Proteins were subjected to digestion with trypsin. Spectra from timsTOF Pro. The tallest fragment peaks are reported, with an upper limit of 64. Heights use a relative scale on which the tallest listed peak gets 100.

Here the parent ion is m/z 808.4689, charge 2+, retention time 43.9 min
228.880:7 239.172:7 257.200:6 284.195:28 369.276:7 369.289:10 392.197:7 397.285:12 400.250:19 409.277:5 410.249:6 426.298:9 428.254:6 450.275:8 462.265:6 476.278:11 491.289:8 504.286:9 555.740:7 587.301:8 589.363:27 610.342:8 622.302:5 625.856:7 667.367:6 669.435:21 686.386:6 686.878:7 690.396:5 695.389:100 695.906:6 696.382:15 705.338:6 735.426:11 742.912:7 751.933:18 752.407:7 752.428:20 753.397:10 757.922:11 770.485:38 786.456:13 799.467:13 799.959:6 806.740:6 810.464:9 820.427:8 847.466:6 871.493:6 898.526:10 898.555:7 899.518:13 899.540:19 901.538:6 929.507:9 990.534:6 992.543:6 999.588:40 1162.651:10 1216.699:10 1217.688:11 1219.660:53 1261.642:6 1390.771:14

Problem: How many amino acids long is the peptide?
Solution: A total of 15 residues.

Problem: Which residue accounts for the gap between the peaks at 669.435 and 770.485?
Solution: gap=101.050; residue=threonine (T); residue mass=101.048

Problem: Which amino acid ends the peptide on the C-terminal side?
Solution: K, that is, lysine.

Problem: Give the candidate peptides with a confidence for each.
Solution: LIGLGYTQTLRPGVK
Match confidence: 0.99

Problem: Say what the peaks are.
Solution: 284.195 b3, 397.285 b4, 400.250 y4, 410.249 RPGV internal, 491.289 y9-H2O(2+), 610.342 y11(2+), 669.435 y6, 686.386 y13-H2O(2+), 686.878 y13-NH3(2+), 695.389 y13(2+), 735.426 b14(2+), 751.933 y14(2+), 752.428 y14(2+) iso1, 770.485 y7, 799.467 precursor-H2O(2+), 799.959 precursor-NH3(2+), 898.555 y8, 929.507 b9-H2O, 999.588 y9, 1162.651 y10, 1216.699 b11, 1219.660 y11

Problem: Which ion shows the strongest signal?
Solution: m/z 695.389 is labelled y13(2+), which refers to the last 13 residues (GLGYTQTLRPGVK), charge 2+.

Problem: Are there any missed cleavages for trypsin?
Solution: No site was missed.

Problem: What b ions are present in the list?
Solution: b3, b4, b11 and b14.